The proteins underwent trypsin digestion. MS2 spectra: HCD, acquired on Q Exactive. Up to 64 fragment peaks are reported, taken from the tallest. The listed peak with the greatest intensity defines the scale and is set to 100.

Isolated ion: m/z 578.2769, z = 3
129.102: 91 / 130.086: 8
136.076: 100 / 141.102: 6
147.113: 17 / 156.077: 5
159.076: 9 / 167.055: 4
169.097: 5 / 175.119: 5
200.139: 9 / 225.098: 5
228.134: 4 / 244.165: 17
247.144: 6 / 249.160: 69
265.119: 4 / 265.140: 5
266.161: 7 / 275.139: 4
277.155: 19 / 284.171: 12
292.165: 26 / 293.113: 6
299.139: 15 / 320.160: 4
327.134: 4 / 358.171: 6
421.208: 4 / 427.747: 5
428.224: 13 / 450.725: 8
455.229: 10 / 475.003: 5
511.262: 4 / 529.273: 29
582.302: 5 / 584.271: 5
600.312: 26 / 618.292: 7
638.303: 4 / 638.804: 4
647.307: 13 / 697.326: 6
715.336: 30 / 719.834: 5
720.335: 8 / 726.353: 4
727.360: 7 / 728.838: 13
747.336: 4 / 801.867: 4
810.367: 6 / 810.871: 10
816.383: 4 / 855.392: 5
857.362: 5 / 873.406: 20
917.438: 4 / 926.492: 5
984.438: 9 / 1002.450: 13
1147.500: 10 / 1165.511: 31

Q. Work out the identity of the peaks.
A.
y1-H2O	129.102
y1-NH3	130.086
immonium Y	136.076
y1	147.113
int GT	159.076
int SH	225.098
a2	249.160
int YE-CO	265.119
y5++	265.140
y2-H2O	266.161
b2	277.155
y2	284.171
int YK	292.165
int YE	293.113
int YY-CO	299.139
int YY	327.134
y7++	358.171
int KYE	421.208
y4	428.224
int YYK	455.229
y5-H2O	511.262
y5	529.273
y6-H2O	582.302
int YKYE	584.271
y6	600.312
int YYKY	618.292
y12-H2O++	638.303
y12-H2O++ isotope	638.804
y12++	647.307
y7-H2O	697.326
y7	715.336
y13-H2O++	719.834
y13-H2O++ isotope	720.335
y13++	728.838
y14++	810.367
y14++ isotope	810.871
y8	816.383
y9-H2O	855.392
y9	873.406
b7	917.438
y10-H2O	984.438
y10	1002.450
y11-H2O	1147.500
y11	1165.511

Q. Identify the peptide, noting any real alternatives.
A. IYYKYEGTN[Deamidated]ATGSHK
Reliability: 99%

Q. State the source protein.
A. Tryptophan synthase beta chain (trpB, A3DER4, Acetivibrio thermocellus), residues 101 to 115.

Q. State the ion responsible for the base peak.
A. For m/z 136.076, the assignment is immonium Y: the immonium ion of tyrosine.